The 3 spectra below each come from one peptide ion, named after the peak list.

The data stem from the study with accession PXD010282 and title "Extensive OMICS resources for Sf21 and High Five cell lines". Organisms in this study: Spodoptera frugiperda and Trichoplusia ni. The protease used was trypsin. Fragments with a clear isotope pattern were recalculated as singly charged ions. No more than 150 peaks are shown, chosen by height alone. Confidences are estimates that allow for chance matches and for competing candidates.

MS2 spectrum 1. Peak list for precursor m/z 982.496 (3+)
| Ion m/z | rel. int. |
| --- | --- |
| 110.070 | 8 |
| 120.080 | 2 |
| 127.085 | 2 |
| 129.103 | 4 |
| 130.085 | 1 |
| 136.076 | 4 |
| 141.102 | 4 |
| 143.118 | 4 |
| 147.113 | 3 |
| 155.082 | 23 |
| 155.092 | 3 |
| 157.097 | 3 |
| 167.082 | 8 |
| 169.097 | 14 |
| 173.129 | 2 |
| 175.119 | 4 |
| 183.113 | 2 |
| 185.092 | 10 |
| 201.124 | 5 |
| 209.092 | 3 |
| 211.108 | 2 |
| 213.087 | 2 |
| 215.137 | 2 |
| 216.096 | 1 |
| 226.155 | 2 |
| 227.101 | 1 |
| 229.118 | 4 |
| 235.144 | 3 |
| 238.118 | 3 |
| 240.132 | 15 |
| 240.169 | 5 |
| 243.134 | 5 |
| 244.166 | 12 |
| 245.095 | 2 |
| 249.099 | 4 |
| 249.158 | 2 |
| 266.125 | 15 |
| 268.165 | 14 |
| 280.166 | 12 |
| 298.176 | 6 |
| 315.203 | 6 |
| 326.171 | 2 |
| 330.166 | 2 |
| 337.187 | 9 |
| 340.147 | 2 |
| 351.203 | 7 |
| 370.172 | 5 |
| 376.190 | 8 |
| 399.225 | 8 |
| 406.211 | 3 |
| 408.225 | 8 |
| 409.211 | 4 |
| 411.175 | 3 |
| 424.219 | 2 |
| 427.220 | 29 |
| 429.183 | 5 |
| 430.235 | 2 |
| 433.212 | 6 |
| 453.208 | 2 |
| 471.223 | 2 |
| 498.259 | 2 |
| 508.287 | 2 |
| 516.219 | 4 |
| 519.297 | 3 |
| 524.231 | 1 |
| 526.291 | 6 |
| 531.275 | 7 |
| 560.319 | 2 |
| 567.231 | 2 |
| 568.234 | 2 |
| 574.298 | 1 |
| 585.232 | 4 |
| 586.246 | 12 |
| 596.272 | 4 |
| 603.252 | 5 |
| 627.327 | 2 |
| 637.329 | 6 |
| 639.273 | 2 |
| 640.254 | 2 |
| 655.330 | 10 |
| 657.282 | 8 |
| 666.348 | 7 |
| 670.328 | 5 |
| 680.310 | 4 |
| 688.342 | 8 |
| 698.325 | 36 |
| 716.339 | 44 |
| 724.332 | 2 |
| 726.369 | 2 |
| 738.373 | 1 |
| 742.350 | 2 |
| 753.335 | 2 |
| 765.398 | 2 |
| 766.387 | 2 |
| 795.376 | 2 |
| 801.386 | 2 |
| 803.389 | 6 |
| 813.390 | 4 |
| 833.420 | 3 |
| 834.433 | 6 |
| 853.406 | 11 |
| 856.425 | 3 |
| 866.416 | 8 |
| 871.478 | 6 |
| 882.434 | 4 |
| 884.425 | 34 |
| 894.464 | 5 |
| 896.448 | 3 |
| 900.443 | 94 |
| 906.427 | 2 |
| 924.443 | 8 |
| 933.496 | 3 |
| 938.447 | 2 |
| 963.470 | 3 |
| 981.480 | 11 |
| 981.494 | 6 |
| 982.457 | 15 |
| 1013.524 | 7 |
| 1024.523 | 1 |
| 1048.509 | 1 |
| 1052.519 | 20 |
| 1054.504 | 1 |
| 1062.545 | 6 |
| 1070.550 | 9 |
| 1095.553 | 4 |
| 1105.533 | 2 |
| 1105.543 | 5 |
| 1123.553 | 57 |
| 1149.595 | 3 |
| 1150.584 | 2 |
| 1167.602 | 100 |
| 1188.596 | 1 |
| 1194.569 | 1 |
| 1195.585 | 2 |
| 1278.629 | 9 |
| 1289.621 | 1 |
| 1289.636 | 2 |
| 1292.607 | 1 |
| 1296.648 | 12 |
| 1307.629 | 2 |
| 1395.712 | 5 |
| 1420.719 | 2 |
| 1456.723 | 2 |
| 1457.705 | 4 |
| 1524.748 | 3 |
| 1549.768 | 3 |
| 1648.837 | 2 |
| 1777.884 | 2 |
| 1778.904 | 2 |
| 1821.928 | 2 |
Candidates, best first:
1. HQYSSIPAPAAPSIEVEPGLPSGQTDAPK isolated at M+1 (0.99)
Elemental formula: C130H202N34O44
Cleavages seen: 22 of 28
Observed mass: 2944.466 Da (M+1 peak)
Assigned peaks: 147.113 y1, 244.166 y2, 315.203 y3, 430.235 y4, 531.275 y5, 803.389 y8, 900.443 y9, 1013.524 y10, 1070.550 y11, 1167.602 y12, 1296.648 y13, 1395.712 y14, 1524.748 y15, 1821.928 y18, 266.125 b2, 516.219 b4, 603.252 b5, 716.339 b6, 813.390 b7, 884.425 b8, 1052.519 b10, 1123.553 b11, 1307.629 b13, 1420.719 b14, 1549.768 b15, 1648.837 b16, 1777.884 b17, 129.103 y1-H2O, 130.085 y1-NH3, 226.155 y2-H2O, 298.176 y3-NH3, 882.434 y9-H2O, 498.259 y10-H2O++, 1149.595 y12-H2O, 1150.584 y12-NH3, 1278.629 y13-H2O, 249.099 b2-NH3, 411.175 b3-H2O, 698.325 b6-H2O, 795.376 b7-H2O, 866.416 b8-H2O, 963.470 b9-H2O, 1105.543 b11-H2O, 1289.621 b13-H2O, 766.387 b15-H2O++, 1062.545 b21-H2O++, 688.342 a6, 1024.523 a10, 1095.553 a11, 127.085 PG-CO internal, 141.102 PA-CO internal, 155.082 PG internal, 157.097 PS-CO internal, 167.082 PS-H2O internal, 169.097 PA internal, 173.129 SI-CO internal, 183.113 SI-H2O internal, 185.092 PS internal, 201.124 SI internal, 209.092 EP-H2O internal, 211.108 EV-H2O internal, 215.137 IE-CO internal, 227.101 EP internal, 229.118 EV internal, 240.132 APA internal, 243.134 IE internal, 268.165 PGL internal, 326.171 VEP internal, 330.166 SIE internal, 337.187 PAPA internal, 370.172 PSGQ internal, 408.225 PAPAA internal, 424.219 PAAPS internal, 427.220 PSIE internal, 471.223 PSGQT internal, 526.291 PSIEV internal, 586.246 PSGQTD internal, 655.330 PSIEVE internal, 110.070 imm. H, 136.076 imm. Y

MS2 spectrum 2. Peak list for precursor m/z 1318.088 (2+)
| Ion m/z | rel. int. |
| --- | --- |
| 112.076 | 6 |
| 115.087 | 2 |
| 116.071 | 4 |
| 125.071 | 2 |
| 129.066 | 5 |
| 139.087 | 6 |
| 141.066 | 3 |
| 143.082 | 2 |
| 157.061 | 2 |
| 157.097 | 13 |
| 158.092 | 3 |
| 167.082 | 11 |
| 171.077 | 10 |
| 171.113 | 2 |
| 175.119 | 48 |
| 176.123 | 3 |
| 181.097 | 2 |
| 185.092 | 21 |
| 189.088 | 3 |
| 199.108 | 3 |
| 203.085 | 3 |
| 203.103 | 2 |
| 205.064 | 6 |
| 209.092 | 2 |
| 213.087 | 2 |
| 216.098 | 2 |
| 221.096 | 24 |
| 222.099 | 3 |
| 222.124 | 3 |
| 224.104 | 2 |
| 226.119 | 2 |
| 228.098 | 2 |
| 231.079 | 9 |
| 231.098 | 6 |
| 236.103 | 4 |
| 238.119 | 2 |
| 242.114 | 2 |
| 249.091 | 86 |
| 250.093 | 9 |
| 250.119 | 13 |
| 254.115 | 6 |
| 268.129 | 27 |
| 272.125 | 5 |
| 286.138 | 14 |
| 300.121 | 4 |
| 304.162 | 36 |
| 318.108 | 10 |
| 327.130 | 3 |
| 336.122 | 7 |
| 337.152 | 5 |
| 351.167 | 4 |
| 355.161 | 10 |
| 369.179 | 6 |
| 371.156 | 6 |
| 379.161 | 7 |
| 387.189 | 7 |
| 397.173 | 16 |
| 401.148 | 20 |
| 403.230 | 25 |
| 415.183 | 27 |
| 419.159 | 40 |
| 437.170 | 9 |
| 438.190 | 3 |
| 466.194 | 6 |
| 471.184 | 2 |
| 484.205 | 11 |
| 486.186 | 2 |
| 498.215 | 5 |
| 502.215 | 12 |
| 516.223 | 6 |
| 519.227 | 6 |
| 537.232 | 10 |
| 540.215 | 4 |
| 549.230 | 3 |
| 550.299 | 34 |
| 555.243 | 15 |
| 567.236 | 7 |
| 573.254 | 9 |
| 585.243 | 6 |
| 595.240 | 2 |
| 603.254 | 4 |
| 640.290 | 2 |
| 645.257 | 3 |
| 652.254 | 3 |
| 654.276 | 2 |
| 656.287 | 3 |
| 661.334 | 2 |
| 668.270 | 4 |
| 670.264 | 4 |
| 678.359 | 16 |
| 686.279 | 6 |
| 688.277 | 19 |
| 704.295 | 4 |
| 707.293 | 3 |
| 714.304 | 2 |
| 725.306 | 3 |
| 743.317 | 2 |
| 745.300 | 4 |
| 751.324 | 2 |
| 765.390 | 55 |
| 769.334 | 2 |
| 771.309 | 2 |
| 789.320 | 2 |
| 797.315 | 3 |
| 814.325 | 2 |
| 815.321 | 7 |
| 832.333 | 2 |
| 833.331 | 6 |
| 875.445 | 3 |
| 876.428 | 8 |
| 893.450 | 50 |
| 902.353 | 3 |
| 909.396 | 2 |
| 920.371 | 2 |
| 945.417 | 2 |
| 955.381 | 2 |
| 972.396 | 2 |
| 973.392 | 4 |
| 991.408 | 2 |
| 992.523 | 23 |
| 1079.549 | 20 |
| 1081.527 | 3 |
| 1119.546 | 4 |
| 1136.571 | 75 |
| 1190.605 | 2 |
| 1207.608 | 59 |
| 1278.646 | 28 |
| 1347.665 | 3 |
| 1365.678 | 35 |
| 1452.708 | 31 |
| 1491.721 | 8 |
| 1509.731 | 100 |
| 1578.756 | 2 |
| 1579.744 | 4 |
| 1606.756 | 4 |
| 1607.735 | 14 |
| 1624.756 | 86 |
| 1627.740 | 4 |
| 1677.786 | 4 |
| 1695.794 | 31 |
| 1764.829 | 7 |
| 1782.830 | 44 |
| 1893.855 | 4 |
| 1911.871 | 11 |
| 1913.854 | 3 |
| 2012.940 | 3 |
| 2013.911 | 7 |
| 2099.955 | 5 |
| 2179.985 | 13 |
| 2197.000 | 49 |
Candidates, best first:
1. M[Oxidation]TSTPSTESAN[Deamidated]GSSAAGSVQSQFVER isolated at M+2 (0.90)
Elemental formula: C105H169N31O46S
Cleavages seen: 23 of 25
Observed mass: 2634.161 Da (M+2 peak)
Assigned peaks: 175.119 y1, 304.162 y2, 403.230 y3, 550.299 y4, 678.359 y5, 765.390 y6, 893.450 y7, 992.523 y8, 1079.549 y9, 1136.571 y10, 1207.608 y11, 1278.646 y12, 1365.678 y13, 1452.708 y14, 1509.731 y15, 1624.756 y16, 1695.794 y17, 1782.830 y18, 1911.871 y19, 2099.955 y21, 2197.000 y22, 249.091 b2, 336.122 b3, 437.170 b4, 158.092 y1-NH3, 661.334 y5-NH3, 875.445 y7-H2O, 876.428 y7-NH3, 1119.546 y10-NH3, 1347.665 y13-H2O, 1491.721 y15-H2O, 1606.756 y16-H2O, 1607.735 y16-NH3, 1677.786 y17-H2O, 1764.829 y18-H2O, 1893.855 y19-H2O, 2179.985 y22-NH3, 185.092 b2-CH4SO, 231.079 b2-H2O, 272.125 b3-CH4SO, 318.108 b3-H2O, 419.159 b4-H2O, 704.295 b7-H2O, 833.331 b8-H2O, 920.371 b9-H2O, 945.417 b10-CH4SO, 991.408 b10-H2O, 221.096 a2, 115.087 AA-CO internal, 129.066 AG internal, 143.082 AA internal, 171.077 TS-H2O internal, 171.113 TP-CO internal, 181.097 TP-H2O internal, 189.088 TS internal, 199.108 TP internal, 203.103 TE-CO internal, 213.087 TE-H2O internal, 216.098 QS internal, 231.098 TE internal, 268.129 STP-H2O internal, 286.138 STP internal, 387.189 TSTP internal, 415.183 PSTE internal, 502.215 PSTES internal, 573.254 PSTESA internal, 176.123 y1 isotope, 222.099 a2 isotope, 250.093 b2 isotope

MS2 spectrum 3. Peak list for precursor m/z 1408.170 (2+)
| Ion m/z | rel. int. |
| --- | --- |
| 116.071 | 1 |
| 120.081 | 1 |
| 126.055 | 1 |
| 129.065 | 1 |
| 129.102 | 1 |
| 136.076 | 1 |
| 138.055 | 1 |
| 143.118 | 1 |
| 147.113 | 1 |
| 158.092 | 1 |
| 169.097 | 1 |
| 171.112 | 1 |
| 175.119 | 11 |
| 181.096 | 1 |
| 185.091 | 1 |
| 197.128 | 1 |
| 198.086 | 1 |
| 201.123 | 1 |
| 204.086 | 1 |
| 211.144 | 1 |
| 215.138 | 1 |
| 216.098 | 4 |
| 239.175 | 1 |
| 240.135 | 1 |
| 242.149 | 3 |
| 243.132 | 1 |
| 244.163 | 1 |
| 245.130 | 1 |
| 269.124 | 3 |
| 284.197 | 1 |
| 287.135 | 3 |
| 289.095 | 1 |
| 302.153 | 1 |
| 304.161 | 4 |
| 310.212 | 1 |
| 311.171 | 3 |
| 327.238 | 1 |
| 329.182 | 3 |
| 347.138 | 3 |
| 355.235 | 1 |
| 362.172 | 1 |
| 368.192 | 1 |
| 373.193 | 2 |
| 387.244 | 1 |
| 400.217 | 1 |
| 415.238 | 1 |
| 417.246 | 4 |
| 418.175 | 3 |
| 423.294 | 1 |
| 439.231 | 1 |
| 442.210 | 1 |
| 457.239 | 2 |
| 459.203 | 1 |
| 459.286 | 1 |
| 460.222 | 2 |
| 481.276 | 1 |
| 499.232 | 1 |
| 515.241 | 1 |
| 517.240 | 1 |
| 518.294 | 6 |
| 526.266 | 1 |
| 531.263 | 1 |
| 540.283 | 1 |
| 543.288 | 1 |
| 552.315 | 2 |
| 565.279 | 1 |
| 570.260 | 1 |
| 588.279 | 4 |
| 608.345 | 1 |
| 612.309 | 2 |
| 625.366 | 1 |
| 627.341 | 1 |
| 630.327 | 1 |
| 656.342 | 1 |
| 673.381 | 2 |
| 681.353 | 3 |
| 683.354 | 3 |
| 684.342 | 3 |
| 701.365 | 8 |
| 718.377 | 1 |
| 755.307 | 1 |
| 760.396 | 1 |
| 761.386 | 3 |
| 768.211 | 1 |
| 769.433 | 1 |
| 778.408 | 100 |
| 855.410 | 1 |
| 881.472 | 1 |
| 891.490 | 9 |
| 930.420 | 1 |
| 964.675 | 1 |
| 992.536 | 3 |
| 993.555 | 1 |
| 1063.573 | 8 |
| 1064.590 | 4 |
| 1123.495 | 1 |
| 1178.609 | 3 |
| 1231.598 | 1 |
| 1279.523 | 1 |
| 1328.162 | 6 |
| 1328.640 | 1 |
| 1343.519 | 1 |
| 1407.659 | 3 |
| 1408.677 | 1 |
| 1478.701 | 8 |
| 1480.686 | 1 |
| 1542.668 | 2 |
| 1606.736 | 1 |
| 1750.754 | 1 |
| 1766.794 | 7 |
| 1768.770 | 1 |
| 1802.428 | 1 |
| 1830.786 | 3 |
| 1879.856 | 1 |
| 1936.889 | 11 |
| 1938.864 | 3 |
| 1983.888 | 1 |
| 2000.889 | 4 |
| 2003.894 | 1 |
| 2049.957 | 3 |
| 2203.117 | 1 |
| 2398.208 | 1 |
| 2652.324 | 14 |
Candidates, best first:
1. IGIASQMIGLC[Carbamidomethyl]QGC[Carbamidomethyl]M[Oxidation]DATIPYTLER isolated at M+1 (0.99)
Elemental formula: C118H196N32O39S4
Cleavages seen: 17 of 24
Observed mass: 2814.325 Da (M+1 peak)
Assigned peaks: 175.119 y1, 304.161 y2, 417.246 y3, 518.294 y4, 681.353 y5, 778.408 y6, 891.490 y7, 992.536 y8, 1063.573 y9, 1178.609 y10, 1542.668 y13, 1830.786 y15, 2000.889 y17, 171.112 b2, 284.197 b3, 355.235 b4, 701.365 b7, 158.092 y1-NH3, 287.135 y2-NH3, 400.217 y3-NH3, 760.396 y6-H2O, 761.386 y6-NH3, 1478.701 y13-CH4SO, 1766.794 y15-CH4SO, 1879.856 y16-CH4SO, 1936.889 y17-CH4SO, 1983.888 y17-NH3, 552.315 b6-H2O, 683.354 b7-H2O, 684.342 b7-NH3, 143.118 a2, 327.238 a4, 1407.659 precursor++, 197.128 TI-H2O internal, 198.086 SQ-H2O internal, 211.144 IP internal, 215.138 TI internal, 216.098 SQ internal, 242.149 GIA internal, 243.132 LE internal, 245.130 MI internal, 289.095 C[Carbamidomethyl]Q internal, 302.153 MIG internal, 329.182 GIAS internal, 347.138 SQM internal, 362.172 PYT internal, 373.193 QMI internal, 415.238 MIGL internal, 418.175 ASQM internal, 459.203 GLC[Carbamidomethyl]Q internal, 460.222 SQMI internal, 136.076 imm. Y